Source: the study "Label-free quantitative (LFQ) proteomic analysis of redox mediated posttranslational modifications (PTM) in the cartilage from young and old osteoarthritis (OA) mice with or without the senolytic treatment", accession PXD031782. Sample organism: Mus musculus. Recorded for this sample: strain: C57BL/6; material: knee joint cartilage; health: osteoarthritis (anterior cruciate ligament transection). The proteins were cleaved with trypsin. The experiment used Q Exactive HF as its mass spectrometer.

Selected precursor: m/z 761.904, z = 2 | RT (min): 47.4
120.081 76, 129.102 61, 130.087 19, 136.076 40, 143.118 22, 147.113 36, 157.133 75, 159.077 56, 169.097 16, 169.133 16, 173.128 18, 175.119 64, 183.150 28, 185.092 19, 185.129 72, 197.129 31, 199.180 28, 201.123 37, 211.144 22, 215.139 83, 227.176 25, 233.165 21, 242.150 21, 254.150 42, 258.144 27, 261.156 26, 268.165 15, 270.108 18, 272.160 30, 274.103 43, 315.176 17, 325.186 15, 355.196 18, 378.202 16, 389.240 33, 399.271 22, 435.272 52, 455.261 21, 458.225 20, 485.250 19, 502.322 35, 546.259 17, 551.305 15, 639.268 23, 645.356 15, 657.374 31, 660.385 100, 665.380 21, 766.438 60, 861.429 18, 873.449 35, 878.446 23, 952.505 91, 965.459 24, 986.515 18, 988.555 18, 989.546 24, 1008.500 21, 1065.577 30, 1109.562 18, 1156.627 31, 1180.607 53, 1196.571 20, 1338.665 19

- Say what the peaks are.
  147.113 y1 | 389.240 y3 | 502.322 y4 | 665.380 y5 | 766.438 y6 | 952.505 y7 | 1065.577 y8 | 1180.607 y9 | 1338.665 y11 | 185.129 b2 | 272.160 b3 | 458.225 b5 | 129.102 y1-H2O | 130.087 y1-NH3 | 258.144 y2-H2O | 254.150 b3-H2O | 325.186 b4-H2O | 157.133 a2 | 274.103 int. SAD | 378.202 int. TYL | 136.076 imm. Y

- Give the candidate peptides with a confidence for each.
  LASADIE(+57.02)TYLLEK
Chance of being right: 90%